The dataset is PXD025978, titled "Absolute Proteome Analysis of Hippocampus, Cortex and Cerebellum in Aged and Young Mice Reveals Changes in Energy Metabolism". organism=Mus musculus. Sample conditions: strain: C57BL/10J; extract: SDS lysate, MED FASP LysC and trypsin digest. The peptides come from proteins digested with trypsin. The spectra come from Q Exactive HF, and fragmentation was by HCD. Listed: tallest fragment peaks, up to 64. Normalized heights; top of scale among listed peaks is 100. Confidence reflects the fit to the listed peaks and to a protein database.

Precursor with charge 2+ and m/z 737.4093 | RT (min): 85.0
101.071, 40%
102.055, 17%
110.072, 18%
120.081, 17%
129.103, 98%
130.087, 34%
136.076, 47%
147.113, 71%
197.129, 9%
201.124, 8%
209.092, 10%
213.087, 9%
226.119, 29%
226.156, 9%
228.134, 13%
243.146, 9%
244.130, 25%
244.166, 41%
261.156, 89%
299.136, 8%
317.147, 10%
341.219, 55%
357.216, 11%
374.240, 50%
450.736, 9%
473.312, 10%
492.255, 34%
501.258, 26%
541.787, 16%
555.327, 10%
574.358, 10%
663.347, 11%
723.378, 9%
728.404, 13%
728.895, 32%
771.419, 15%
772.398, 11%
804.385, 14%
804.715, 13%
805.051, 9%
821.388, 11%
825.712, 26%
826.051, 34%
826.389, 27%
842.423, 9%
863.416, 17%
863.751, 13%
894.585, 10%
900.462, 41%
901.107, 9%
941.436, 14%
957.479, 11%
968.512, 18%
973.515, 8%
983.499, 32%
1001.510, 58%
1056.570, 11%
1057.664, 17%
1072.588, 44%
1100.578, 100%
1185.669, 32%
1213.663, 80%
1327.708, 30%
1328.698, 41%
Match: GRLVECLETVLNK
Match probability: 0.98
Explained intensity: 62%
Bond coverage: 7 of 12
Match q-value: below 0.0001
Protein match: AP-2 complex subunit alpha-1 (Ap2a1, P17426)
Position in protein: 278-290
Taxon: Mus musculus
Measured neutral mass: 1472.804 Da
Stretches of unproven order: G1-E5, C6-L7
Fragment ions: 102.06 is E immonium | 129.10 is y1-H2O | 130.09 is y1-NH3 | 147.11 is y1 | 201.12 is internal TV | 228.13 is internal LN | 243.15 is y2-H2O | 244.13 is y2-NH3 | 261.16 is y2 | 357.22 is y3-NH3 | 374.24 is y3 | 450.74 is b8++ | 473.31 is y4 | 492.26 is b9-H2O++ | 501.26 is b9++ | 541.79 is b10-H2O++ | 555.33 is b5 | 574.36 is y5 | 728.40 is precursor-H2O++ | 728.90 is precursor-NH3++ | 771.42 is b7 | 900.46 is b8 | 973.52 is a9 | 983.50 is b9-H2O | 1001.51 is b9 | 1072.59 is a10 | 1100.58 is b10 | 1185.67 is a11 | 1213.66 is b11 | 1327.71 is b12